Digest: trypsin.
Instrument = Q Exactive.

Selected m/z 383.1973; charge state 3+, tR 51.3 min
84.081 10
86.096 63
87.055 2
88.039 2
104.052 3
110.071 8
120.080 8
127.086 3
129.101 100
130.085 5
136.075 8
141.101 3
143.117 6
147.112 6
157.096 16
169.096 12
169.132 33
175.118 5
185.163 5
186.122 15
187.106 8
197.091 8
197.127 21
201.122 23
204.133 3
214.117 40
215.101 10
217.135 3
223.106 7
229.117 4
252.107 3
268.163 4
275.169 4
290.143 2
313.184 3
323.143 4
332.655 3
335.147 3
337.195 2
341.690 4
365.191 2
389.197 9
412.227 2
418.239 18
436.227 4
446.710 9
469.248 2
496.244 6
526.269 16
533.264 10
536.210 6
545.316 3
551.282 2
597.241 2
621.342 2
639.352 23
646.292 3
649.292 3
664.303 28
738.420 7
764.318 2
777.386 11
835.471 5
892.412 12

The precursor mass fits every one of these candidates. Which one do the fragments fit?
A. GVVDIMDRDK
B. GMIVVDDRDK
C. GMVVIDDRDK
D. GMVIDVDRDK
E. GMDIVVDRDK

A, peptide GVVDIMDRDK. b and y ions matched in the spectrum: 11 for A, 3 for B, 3 for C, 3 for D and 3 for E.

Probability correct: 0.99
Interpreted peaks: 147.112 is y1, 418.239 is y3, 533.264 is y4, 664.303 is y5, 332.655 is y5++, 777.386 is y6, 389.197 is y6++, 892.412 is y7, 446.710 is y7++, 496.244 is y8++, 157.096 is b2, 130.085 is y1-NH3, 646.292 is y5-H2O, 129.101 is a2, 187.106 is internal VD-CO, 201.122 is internal DI-CO, 215.101 is internal VD, 229.117 is internal DI, 84.081 is Imm-K-NH3, 86.096 is Imm-L/I, 88.039 is Imm-D, 104.052 is Imm-M